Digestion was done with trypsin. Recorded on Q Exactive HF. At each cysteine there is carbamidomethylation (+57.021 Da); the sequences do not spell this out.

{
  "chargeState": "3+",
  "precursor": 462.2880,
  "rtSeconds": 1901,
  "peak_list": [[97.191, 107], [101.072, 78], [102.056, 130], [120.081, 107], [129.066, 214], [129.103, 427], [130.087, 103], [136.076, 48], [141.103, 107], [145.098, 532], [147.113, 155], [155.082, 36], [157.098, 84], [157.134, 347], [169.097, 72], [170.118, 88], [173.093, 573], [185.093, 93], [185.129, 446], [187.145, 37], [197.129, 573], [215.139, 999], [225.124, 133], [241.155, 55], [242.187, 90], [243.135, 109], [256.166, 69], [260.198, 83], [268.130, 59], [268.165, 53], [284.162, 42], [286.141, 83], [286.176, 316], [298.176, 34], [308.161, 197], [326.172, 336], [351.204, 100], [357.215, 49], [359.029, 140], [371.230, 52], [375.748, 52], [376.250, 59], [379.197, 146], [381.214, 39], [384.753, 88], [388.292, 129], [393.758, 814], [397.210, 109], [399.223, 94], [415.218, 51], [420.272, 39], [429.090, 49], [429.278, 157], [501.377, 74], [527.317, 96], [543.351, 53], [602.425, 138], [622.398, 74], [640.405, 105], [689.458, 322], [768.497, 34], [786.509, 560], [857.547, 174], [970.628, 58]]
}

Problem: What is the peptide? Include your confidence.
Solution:
1. EITALAPSTIKIK, secure

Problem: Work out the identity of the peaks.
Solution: {"102.056": "a1", "129.103": "y1-18", "130.087": "y1-17", "141.103": "internal AP-28", "145.098": "internal TA-28", "147.113": "y1", "155.082": "internal TA-18", "157.098": "internal PS-28", "157.134": "internal AL-28", "169.097": "internal AP", "173.093": "internal TA", "185.093": "internal PS", "185.129": "internal AL", "215.139": "a2", "225.124": "b2-18", "242.187": "y2-18", "243.135": "b2", "256.166": "internal ALA", "260.198": "y2", "268.130": "internal PST-18", "268.165": "internal ITA-18", "286.141": "internal PST", "286.176": "internal ITA", "326.172": "b3-18", "357.215": "internal TALA", "384.753": "y7-18^2+", "388.292": "y3", "393.758": "y7^2+", "397.210": "b4-18", "399.223": "internal PSTI", "415.218": "b4", "420.272": "y8-18^2+", "429.278": "y8^2+", "501.377": "y4", "527.317": "internal PSTIK", "602.425": "y5", "640.405": "internal PSTIKI", "689.458": "y6", "768.497": "y7-18", "786.509": "y7", "857.547": "y8", "970.628": "y9"}